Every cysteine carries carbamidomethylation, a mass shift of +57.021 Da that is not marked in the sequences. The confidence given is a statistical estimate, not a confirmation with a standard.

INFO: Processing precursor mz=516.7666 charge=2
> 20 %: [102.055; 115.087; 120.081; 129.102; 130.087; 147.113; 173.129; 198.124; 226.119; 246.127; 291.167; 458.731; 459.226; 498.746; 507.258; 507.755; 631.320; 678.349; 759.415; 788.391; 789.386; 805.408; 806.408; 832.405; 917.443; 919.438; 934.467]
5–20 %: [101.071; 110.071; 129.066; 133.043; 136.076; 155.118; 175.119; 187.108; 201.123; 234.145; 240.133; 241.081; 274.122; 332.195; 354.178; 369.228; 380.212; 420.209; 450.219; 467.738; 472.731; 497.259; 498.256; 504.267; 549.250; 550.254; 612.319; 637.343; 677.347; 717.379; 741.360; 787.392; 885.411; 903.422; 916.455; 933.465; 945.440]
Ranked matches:
  LSDNVDLEK - very strong, 99%
Chemical formula: C43H73N11O18 | Calculated mass: 1031.5135 Da | Mass error: +5.0 ppm | Intensity explained: 26% | Bonds covered: 5 of 8 | Observed mass: 1031.519 Da | Residues whose order the peaks leave open: N4-V5, D6-E8
Labelled peaks: 102.055 -> E immonium; 129.102 -> y1-H2O; 130.087 -> y1-NH3; 147.113 -> y1; 173.129 -> a2; 201.123 -> b2; 504.267 -> y4; 507.755 -> precursor-H2O++; 717.379 -> y6; 832.405 -> y7; 919.438 -> y8

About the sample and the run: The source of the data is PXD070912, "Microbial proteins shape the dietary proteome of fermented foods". Experimental condition: material: tempeh; extract: SDS lysate, S-Trap tryptic peptides. Digestion enzyme: trypsin. Peptides were fragmented with HCD and the spectra were recorded on Orbitrap Exploris 480.